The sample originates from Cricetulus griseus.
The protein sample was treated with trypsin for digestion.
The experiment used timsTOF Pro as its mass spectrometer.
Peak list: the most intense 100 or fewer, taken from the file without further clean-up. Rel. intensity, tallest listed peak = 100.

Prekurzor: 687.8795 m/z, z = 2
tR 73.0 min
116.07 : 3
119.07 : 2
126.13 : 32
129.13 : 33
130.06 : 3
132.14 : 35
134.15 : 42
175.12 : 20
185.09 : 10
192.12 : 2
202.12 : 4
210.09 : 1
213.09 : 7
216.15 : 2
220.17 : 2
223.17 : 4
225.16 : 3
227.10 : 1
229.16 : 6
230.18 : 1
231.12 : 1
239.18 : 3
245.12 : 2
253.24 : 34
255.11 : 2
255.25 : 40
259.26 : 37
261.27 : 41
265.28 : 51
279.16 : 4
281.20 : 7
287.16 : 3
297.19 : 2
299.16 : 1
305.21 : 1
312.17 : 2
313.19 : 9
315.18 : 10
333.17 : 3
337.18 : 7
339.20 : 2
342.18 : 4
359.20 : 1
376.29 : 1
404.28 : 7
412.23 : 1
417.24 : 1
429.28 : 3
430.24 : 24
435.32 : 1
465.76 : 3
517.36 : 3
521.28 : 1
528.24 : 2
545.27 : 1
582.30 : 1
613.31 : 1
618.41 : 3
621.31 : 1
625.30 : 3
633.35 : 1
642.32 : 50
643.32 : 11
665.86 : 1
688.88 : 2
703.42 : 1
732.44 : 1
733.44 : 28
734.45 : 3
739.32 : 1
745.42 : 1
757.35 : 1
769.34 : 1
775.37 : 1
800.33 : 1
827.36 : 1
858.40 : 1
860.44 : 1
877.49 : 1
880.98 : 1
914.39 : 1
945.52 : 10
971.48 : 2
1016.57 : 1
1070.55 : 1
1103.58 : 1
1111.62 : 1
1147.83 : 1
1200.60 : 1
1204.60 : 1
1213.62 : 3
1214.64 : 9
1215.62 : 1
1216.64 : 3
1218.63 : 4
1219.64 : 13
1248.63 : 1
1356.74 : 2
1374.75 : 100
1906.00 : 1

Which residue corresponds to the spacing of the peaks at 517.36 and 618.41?
The distance between the peaks is 101.05, which fits the residue mass of threonine (T), 101.05.

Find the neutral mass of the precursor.
(m/z − 1.00728) × 2 = 1373.744 Da.

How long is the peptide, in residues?
Peptide length = 10 residues.

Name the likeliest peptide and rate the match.
[TMTpro]-VLTDPDAPSR - firm

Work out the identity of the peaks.
tag reporter (126.13); tag reporter (129.13); tag reporter (132.14); tag reporter (134.15); y1 (175.12); y2-NH3 (245.12); y3-NH3 (342.18); y3 (359.20); a1 (376.29); b1 (404.28); y4-H2O (412.23); y4 (430.24); b2 (517.36); y5-NH3 (528.24); y5 (545.27); b3 (618.41); y6-NH3 (625.30); y6 (642.32); y6 13C (643.32); b4 (733.44); b4 13C (734.45); y7 (757.35); y8 (858.40); b6 (945.52); y9 (971.48); b7 (1016.57); p (1374.75)

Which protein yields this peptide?
Phosphatidylethanolamine-binding protein 1 (Pebp1, A0A8C2MPJ6), residues 67 to 76; number of other genes with the same peptide: 1.

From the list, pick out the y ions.
y1, y3, y4, y5, y6, y7, y8 and y9.